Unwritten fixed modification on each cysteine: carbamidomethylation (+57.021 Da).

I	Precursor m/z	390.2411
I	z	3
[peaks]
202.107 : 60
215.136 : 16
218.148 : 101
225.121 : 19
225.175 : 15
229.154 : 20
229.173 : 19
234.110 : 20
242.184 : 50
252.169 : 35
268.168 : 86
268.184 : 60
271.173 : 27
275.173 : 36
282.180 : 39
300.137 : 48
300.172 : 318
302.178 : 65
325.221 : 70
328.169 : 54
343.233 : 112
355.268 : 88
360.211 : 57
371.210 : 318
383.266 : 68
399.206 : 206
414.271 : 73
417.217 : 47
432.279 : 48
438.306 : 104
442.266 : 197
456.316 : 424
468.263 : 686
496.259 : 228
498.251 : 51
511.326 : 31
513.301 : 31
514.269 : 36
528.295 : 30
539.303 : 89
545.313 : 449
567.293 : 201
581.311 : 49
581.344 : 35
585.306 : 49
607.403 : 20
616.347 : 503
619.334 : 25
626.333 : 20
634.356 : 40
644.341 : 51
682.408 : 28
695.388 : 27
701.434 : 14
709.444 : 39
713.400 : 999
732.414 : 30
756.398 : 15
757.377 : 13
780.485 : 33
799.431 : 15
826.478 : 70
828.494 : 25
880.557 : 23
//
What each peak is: nothing assigned
Peptide: unassigned
Measured neutral mass: 1167.701 Da

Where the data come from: The biological source of the sample is Homo sapiens. The sample: strain: Caco-2; material: cells. Digestion protease: trypsin. Mass spectrometer used: Q Exactive. Charge deconvolution was applied to those fragments whose charge was readable.